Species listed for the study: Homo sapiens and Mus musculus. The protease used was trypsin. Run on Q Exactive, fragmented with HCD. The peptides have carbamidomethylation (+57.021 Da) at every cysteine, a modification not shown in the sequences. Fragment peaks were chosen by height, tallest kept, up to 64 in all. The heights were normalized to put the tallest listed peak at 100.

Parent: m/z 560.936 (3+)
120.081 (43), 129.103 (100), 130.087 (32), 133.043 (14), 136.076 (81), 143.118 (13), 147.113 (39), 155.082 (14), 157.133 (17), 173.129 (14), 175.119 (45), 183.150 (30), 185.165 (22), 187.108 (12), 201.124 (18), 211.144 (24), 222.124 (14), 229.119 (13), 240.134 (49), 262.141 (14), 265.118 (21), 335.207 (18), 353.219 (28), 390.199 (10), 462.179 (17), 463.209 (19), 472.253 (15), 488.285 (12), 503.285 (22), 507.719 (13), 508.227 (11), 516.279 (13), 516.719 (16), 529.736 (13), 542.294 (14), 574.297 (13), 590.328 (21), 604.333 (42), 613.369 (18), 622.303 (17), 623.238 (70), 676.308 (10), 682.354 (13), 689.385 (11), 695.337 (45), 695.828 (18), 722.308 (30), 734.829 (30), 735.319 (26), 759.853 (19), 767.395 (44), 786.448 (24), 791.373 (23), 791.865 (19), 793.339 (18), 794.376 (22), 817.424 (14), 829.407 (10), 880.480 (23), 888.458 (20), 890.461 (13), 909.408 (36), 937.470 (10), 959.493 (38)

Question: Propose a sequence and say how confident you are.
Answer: VLGRFDEAAVCCQR 0.99

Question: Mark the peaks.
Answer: 120.081 -> immonium F | 133.043 -> immonium C(cam) | 175.119 -> y(1) | 185.165 -> a(2) | 463.209 -> y(3) | 623.238 -> y(4) | 722.308 -> y(5) | 734.829 -> y(12)^2 | 791.373 -> y(13)^2 | 793.339 -> y(6) | 817.424 -> b(7) | 888.458 -> b(8) | 959.493 -> b(9)

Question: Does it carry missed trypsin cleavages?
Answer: After R4; 1 in total.

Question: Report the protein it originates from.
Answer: G-protein-signaling modulator 1 (GPSM1, Q86YR5, Homo sapiens), residues 118 to 131.

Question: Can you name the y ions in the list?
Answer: y1, y3, y4, y5, y6, y12 and y13.